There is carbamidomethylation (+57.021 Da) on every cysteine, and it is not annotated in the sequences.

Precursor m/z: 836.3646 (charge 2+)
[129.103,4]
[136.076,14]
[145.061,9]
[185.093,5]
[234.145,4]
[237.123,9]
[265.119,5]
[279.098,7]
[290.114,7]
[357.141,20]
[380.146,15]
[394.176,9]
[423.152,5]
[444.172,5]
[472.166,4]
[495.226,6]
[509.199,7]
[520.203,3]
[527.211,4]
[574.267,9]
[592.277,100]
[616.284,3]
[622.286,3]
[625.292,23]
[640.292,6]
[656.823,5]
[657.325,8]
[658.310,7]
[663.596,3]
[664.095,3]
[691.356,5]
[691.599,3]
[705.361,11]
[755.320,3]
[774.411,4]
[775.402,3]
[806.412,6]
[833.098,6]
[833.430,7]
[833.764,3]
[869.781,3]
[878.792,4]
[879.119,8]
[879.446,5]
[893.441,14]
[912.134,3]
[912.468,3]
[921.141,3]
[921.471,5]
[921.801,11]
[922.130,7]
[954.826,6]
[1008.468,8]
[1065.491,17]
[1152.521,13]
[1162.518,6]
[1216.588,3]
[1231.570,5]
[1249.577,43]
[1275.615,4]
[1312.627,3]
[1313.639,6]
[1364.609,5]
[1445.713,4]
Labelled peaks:
| m/z | ion |
|---|---|
| 234.145 | y2 +SK |
| 394.176 | y3 +C |
| 495.226 | y4 +T |
| 592.277 | y5 +P |
| 705.361 | y6 +L |
| 806.412 | y7 +T |
| 893.441 | y8 +S |
| 1008.468 | y9 +D |
| 1065.491 | y10 +G |
| 1152.521 | y11 +S |
| 1249.577 | y12 +P |
| 625.292 | y12++ |
| 1364.609 | y13 +D |
| 145.061 | b1 +(+43.01)-T |
| 423.152 | b3 +YD |
| 520.203 | b4 +P |
| 129.103 | y1-H2O |
| 574.267 | y5-H2O |
| 1231.570 | y12-H2O |
| 616.284 | y12-H2O++ |
| 290.114 | b2-H2O |
| 185.093 | internal-PS |
| 279.098 | internal-YD |
| 357.141 | internal-DPSG |
| 444.172 | internal-PSGDS |
| 136.076 | imm(Y) |
Putative peptide: (+43.01)-TYDPSGDSTLPTCSK
P(correct): 0.99
Modified residues: carbamylation on the N-terminus; Molecular formula: C68H106N18O29S; Theoretical neutral mass: 1670.7094 Da; Mass error: +3.1 ppm; Matched intensity: 64%; Cleavages seen: 13 of 14; Organism: Homo sapiens

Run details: Organism(s): Homo sapiens. Experimental condition: strain: U2OS; treatment: hydroxyurea; time: 24 h; extract: His10-SUMO-2 conjugate purification (denaturing). Protease used: trypsin. The fragmentation method was HCD.